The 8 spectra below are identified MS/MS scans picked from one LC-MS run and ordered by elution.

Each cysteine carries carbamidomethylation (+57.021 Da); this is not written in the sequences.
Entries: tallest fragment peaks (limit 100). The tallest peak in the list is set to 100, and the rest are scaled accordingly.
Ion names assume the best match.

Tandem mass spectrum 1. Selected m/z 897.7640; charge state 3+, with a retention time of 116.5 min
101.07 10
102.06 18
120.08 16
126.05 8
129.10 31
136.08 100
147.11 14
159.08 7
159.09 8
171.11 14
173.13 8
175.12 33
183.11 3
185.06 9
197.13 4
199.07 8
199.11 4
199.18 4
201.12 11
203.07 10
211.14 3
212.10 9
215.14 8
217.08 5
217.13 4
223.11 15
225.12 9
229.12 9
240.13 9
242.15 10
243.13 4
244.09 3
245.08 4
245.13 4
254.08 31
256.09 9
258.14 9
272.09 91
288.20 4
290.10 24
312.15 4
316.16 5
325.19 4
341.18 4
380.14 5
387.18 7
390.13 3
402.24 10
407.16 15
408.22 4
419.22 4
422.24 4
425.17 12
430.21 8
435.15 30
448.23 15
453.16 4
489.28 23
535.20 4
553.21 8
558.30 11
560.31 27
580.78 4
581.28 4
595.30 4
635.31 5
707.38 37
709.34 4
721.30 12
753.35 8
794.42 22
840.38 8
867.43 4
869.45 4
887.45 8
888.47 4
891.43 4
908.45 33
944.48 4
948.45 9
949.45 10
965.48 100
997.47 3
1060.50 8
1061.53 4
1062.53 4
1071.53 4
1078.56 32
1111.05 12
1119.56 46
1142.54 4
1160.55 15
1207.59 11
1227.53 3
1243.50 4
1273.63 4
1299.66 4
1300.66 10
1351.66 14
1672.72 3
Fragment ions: y1 175.12; y2 288.20; y3 402.24; y4 489.28; y5 560.31; y6 707.38; y7 794.42; y8 908.45; y9 965.48; y10 1078.56; y11 1207.59; y13 1351.66; y21^2 1119.56; b2 203.07; b3 290.10; b4 453.16; y9-NH3 948.45; y10-NH3 1061.53; y11-H2O^2 595.30; y21-NH3^2 1111.05; b2-H2O 185.06; b3-H2O 272.09; b4-H2O 435.15; a4 425.17; internal AS 159.08; internal IG 171.11; internal SI-CO 173.13; internal SI-H2O 183.11; internal ES-H2O 199.07; internal SI 201.12; internal EL-CO 215.14; internal ES 217.08; internal PF-CO 217.13; internal EL-H2O 225.12; internal KE-H2O 240.13; internal EL 243.13; internal PF 245.13; internal KE 258.14; internal PFA 316.16; internal ESIG 387.18; internal PFAN 430.21; internal PFANK 558.30; immonium E 102.06; immonium F 120.08; immonium Y 136.08; y9-NH3 isotope 949.45; y10-NH3 isotope 1062.53
Interpretation: DSSYPFANKESIGSELGNSFASNIR via the M+1 peak (90%)

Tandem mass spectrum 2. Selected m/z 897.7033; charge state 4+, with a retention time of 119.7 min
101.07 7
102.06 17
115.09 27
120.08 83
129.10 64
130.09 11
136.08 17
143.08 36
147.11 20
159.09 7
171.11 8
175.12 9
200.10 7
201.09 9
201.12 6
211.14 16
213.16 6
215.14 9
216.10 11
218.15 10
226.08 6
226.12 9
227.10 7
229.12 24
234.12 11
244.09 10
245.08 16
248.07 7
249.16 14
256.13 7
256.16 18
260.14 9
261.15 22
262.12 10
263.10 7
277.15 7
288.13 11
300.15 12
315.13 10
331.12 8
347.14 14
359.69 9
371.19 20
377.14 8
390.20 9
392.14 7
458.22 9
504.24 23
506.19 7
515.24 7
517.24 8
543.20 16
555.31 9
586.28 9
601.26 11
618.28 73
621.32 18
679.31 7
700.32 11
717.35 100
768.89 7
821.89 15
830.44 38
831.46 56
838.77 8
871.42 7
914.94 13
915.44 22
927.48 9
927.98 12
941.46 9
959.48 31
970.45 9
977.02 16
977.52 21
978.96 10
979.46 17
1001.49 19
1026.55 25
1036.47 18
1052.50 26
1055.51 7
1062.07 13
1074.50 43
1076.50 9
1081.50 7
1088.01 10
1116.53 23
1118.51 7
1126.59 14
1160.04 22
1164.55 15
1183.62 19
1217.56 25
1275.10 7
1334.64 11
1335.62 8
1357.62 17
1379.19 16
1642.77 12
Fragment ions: y1 147.11; y2 261.15; y3 390.20; y4 504.24; y5 618.28; y6 717.35; y7 830.44; y8 959.48; y9 1074.50; y11 1335.62; b2 277.15; b5 621.32; b6^2 359.69; b7 831.46; b17^2 927.48; b18^2 977.02; b19^2 1026.55; b20^2 1062.07; b21^2 1126.59; b22^2 1183.62; b25^2 1379.19; y1-H2O 129.10; y1-NH3 130.09; y5-NH3 601.26; y6-NH3 700.32; y8-H2O 941.46; a2 249.16; internal VA 171.11; internal AE 201.09; internal PI 211.14; internal IV 213.16; internal EN-CO 216.10; internal EN-H2O 226.08; internal EP 227.10; internal NF-CO 234.12; internal EN 244.09; internal DE 245.08; internal NF 262.12; internal FD 263.10; internal VAE 300.15; internal AEN 315.13; internal ESN 331.12; internal NFD 377.14; internal FDE 392.14; internal ENFD 506.19; internal PESND 543.20; immonium E 102.06; immonium F 120.08; immonium Y 136.08; b17^2 isotope 927.98; b18^2 isotope 977.52
Interpretation: YLKSEPIPESNDGPVKVVVAENFDEIVNNENK via the M+1 peak (90%)

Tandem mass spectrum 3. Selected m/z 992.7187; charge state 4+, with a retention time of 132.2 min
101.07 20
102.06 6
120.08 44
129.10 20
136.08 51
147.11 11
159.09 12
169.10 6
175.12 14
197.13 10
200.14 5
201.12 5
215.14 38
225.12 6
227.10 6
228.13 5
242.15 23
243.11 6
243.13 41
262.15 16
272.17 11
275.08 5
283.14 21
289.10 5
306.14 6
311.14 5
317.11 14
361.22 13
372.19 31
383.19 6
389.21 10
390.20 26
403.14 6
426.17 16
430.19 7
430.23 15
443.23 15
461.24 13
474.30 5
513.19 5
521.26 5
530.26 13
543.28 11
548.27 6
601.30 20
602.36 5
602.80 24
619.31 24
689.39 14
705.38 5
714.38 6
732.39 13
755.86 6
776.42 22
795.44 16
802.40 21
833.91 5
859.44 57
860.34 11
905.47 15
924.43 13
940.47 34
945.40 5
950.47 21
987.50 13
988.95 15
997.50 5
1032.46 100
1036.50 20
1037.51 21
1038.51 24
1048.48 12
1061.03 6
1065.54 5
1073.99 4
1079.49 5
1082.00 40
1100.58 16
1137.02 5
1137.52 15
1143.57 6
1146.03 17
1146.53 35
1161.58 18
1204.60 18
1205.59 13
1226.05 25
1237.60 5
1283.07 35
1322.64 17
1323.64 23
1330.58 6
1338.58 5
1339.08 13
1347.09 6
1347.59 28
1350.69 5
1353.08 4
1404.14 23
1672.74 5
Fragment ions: y1 175.12; y2 262.15; y3 361.22; y4 474.30; y5 602.36; y6 689.39; y7 776.42; y8 905.47; y9 1036.50; y11 1204.60; y11^2 602.80; y15^2 802.40; y17^2 924.43; y18^2 988.95; y19^2 1032.46; y20^2 1082.00; y21^2 1146.03; y22^2 1226.05; y23^2 1283.07; y24^2 1347.09; b2 243.13; b3 390.20; b4 461.24; b5 548.27; b6 619.31; b7 732.39; b10 1048.48; b11 1161.58; y21-H2O^2 1137.02; y21-NH3^2 1137.52; y24-NH3^2 1338.58; b2-H2O 225.12; b3-H2O 372.19; b4-H2O 443.23; b5-H2O 530.26; b6-H2O 601.30; b7-H2O 714.38; b11-H2O 1143.57; a1 102.06; a2 215.14; internal PA 169.10; internal QV-CO 200.14; internal LS 201.12; internal EP 227.10; internal QV 228.13; internal LQ 242.15; internal QN 243.11; internal NC 275.08; internal CQ 289.10; internal FAS 306.14; internal SND 317.11; internal QNC 403.14; internal LSND 430.19; immonium Q 101.07; immonium F 120.08; y9 isotope 1037.51; y9 2nd isotope 1038.51; y21^2 isotope 1146.53; y24-NH3^2 isotope 1339.08; y24^2 isotope 1347.59
Interpretation: ELFASALSNDLLQNCQVSEEDGRGEPAMESSQIVSR via the M+1 peak (90%)

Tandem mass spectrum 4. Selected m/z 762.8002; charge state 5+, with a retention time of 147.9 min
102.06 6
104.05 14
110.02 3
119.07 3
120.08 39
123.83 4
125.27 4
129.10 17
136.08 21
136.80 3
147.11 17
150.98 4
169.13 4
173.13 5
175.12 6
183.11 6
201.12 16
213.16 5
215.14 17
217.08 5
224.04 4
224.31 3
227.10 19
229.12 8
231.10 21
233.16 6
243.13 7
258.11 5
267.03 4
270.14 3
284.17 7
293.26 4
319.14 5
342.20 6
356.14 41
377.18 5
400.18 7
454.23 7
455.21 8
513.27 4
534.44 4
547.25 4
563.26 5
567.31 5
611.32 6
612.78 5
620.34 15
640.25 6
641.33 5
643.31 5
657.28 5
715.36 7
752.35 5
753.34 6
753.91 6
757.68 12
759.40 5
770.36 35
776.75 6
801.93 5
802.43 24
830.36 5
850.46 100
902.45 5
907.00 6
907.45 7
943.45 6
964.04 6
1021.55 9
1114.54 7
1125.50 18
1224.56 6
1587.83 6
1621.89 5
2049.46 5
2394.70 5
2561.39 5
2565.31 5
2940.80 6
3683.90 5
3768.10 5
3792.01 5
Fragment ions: y1 147.11; y2 284.17; y5 611.32; y9 907.45; y9^2 454.23; y16^2 801.93; y17^2 850.46; y17^3 567.31; y18^2 907.00; b2 258.11; b7 657.28; b8 770.36; b11 1125.50; b12 1224.56; y1-H2O 129.10; b7-NH3 640.25; b8-H2O 752.35; b8-NH3 753.34; internal FGN 319.14; internal EVL 342.20; internal PEE 356.14; internal GNLD 400.18; internal PEEV 455.21; internal PEEVLF 715.36; immonium E 102.06; immonium F 120.08; y16^2 isotope 802.43
Interpretation: QEGLDGGLPEEVLFGNLDLLPPPGKSTKPGAAPTEHK via the M+1 peak (85%)

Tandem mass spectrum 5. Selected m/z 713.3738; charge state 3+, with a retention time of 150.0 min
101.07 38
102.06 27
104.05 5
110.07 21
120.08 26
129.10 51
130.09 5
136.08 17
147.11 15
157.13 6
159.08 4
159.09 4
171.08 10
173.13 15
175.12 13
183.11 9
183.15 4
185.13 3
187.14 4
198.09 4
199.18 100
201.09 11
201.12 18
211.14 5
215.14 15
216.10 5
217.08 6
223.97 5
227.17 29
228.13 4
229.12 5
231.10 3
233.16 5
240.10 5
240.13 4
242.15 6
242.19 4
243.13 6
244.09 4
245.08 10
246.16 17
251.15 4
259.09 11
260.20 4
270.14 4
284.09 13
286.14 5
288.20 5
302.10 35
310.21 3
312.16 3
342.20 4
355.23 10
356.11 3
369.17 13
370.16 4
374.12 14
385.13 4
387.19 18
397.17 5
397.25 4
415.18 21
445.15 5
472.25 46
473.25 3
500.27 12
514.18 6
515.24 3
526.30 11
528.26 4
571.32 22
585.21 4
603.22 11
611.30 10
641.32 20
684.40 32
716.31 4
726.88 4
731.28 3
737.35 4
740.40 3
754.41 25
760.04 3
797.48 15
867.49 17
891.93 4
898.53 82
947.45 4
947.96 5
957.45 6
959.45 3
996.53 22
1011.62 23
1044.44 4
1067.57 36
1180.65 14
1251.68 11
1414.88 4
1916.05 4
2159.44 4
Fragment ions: y1 147.11; y2 260.20; y3 397.25; y4 526.30; y5 641.32; y6 754.41; y7 867.49; y8 996.53; y9 1067.57; y10 1180.65; y11 1251.68; y16^2 891.93; b2 227.17; b3 355.23; b9 957.45; y1-H2O 129.10; y1-NH3 130.09; y2-H2O 242.19; y5-H2O^2 312.16; y17-NH3^2 947.45; b6-NH3 611.30; a2 199.18; internal LLD 342.20; internal DEE-H2O 356.11; internal DEE 374.12; internal ADEE 445.15; immonium Q 101.07; immonium E 102.06; immonium H 110.07; y17-NH3^2 isotope 947.96
Interpretation: LLQSADEEAIAELLDEHLK via the M+1 peak (90%)

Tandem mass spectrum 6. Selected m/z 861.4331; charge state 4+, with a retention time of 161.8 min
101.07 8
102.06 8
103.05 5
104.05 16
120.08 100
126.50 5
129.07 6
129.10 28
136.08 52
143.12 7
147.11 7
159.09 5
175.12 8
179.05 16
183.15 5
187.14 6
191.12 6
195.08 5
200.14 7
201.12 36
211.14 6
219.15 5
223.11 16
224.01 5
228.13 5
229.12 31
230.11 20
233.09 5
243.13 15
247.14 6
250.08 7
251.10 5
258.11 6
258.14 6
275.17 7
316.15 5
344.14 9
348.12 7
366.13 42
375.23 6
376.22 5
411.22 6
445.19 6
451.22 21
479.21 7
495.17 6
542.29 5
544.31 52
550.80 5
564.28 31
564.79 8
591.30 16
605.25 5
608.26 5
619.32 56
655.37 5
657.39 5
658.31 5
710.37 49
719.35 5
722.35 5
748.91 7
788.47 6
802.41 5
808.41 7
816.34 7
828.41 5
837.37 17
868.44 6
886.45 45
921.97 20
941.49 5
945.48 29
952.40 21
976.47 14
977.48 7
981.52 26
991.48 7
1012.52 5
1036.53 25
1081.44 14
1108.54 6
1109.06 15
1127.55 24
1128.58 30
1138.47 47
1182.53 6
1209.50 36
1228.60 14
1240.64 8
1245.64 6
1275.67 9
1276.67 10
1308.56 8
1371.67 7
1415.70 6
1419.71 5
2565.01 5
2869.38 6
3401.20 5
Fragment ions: y1 147.11; y2 275.17; y3 376.22; y5 544.31; y6 657.39; y14^2 808.41; y16^2 886.45; y16^3 591.30; y17^2 921.97; y19^2 1036.53; b2 229.12; b3 344.14; b7 828.41; b8 941.49; b9 1012.52; b10 1127.55; b10^2 564.28; b11 1240.64; b12 1371.67; y1-H2O 129.10; y2-NH3 258.14; y18-NH3^2 977.48; a2 201.12; a3 316.15; internal AGV 228.13; immonium Q 101.07; immonium E 102.06; immonium M 104.05
Interpretation: IDDLEKNIADLMTQAGVEELESENKIPATQK (99%)

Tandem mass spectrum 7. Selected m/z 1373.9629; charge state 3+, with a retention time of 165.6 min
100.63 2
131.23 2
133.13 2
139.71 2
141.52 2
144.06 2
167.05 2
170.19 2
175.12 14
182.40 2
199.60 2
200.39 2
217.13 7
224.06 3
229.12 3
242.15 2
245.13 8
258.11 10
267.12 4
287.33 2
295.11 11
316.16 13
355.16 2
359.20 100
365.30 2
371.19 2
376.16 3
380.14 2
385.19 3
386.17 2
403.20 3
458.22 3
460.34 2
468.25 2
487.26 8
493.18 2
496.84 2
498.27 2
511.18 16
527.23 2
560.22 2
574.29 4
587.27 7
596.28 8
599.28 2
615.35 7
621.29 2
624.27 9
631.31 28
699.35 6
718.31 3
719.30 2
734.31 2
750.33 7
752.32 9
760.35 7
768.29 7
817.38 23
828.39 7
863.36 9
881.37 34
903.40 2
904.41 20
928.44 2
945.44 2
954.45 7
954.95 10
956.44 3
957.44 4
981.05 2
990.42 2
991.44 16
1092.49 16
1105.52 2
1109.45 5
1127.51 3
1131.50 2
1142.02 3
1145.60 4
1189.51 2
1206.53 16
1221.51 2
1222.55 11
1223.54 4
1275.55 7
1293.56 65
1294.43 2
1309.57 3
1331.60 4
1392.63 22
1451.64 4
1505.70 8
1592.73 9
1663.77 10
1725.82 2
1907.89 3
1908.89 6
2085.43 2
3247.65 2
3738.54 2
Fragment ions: y1 175.12; y3 359.20; y4 487.26; y5 574.29; y6 631.31; y6^2 316.16; y7 760.35; y8 817.38; y9 904.41; y10 991.44; y11 1092.49; y12 1206.53; y13 1293.56; y14 1392.63; y15 1505.70; y16 1592.73; y17 1663.77; y19 1907.89; y19^2 954.45; y23^2 1142.02; b2 295.11; b4 511.18; b5 624.27; b6 752.32; b7 881.37; b9 1109.45; b10 1222.55; b11 1309.57; b13 1451.64; y2-NH3 245.13; y12-NH3 1189.51; y13-H2O 1275.55; y19-H2O^2 945.44; b4-H2O 493.18; b6-H2O 734.31; b7-H2O 863.36; a2 267.12; a5 596.28; internal DI 229.12; internal IQ 242.15; internal QE 258.11; internal QEP 355.16; internal IQE 371.19; internal FGGN 376.16; internal YTD 380.14; internal QEQ 386.17; internal MLSA 403.20; internal TDIQ 458.22; internal PFASLV 615.35; y19^2 isotope 954.95; y19 isotope 1908.89
Interpretation: MYTDIQEPMLSAAQEQFGGNPFASLVSNTSSGEGSQPSR via the M+1 peak (90%)

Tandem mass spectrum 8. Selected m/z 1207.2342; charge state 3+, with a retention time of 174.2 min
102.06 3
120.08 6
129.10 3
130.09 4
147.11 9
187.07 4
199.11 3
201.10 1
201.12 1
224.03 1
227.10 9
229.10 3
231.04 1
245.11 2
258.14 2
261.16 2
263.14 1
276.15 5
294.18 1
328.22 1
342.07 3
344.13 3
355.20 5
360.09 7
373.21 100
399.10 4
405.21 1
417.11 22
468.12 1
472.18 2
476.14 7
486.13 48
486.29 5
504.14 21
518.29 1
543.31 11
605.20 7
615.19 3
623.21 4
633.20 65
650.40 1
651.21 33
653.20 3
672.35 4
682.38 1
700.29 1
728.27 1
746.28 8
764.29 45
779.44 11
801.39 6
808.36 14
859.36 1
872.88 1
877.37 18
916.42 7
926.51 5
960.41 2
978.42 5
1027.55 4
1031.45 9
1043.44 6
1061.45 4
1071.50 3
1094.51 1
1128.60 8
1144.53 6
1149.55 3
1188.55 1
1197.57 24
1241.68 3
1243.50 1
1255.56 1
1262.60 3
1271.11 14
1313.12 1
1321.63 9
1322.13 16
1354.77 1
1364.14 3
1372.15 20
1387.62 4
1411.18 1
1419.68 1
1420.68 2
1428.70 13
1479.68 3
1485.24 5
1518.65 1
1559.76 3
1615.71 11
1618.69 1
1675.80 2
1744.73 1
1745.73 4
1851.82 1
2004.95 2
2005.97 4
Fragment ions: y1 147.11; y2 276.15; y3 373.21; y4 486.29; y5 543.31; y22^2 1271.11; y23^2 1321.63; y24^2 1372.15; y25^2 1428.70; y26^2 1485.24; y1-H2O 129.10; y1-NH3 130.09; y2-H2O 258.14; y3-H2O 355.20; y22-NH3^2 1262.60; y23-NH3^2 1313.12; b9-H2O 960.41; internal TP 199.11; internal PM-CO 201.10; internal EP 227.10; internal PM 229.10; internal FL 261.16; internal LLT 328.22; immonium E 102.06; immonium F 120.08; y23^2 isotope 1322.13
Interpretation: (carb)-CGDGAFLLTTTPRPVIVEPMEQFDDEDGLPEK (90%)

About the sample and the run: The sample was sourced from Homo sapiens. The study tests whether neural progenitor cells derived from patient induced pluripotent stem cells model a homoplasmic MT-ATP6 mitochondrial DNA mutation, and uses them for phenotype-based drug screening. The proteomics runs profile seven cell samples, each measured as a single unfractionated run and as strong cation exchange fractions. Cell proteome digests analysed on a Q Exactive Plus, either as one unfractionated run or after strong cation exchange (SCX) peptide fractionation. The sample: method: strong cation exchange fractionation; extract: strong cation exchange peptide fraction; fraction: SCX fraction 5. Digestion: trypsin. Precursor fragmentation: HCD.